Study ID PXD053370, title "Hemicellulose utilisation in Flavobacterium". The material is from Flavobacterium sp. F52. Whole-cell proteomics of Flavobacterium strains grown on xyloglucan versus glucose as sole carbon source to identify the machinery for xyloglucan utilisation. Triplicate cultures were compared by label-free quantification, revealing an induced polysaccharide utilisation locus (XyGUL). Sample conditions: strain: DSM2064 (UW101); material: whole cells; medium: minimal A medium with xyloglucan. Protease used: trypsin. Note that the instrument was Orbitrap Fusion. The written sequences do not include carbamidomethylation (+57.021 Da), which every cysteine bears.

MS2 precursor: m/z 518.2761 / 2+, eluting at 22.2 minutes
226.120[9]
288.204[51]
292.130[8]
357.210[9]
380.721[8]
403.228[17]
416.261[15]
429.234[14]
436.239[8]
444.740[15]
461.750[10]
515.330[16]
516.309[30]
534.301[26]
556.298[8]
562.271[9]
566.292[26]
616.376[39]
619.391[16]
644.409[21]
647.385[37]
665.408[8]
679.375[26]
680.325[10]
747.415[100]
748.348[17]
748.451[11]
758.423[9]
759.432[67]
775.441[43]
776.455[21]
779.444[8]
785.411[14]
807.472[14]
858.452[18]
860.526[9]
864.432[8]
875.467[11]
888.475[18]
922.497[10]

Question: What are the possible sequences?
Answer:
  FEDKLDLR	0.99

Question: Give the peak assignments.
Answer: 288.204 [y2]; 357.210 [int DKL]; 403.228 [y3]; 444.740 [y7^2]; 516.309 [y4]; 644.409 [y5]; 748.348 [b6]; 759.432 [y6]; 888.475 [y7]

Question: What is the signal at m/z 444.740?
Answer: m/z 444.740 is assigned as y7^2, that is, the last 7 residues (EDKLDLR), charge 2+.

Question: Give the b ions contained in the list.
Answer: b6.

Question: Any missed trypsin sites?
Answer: 1, namely after K4.

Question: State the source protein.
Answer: Macrolide export ATP-binding/permease protein MacB (macB_2, A0AAC9CXV5, Flavobacterium anhuiense), residues 95 to 102 (shared; other genes: 2).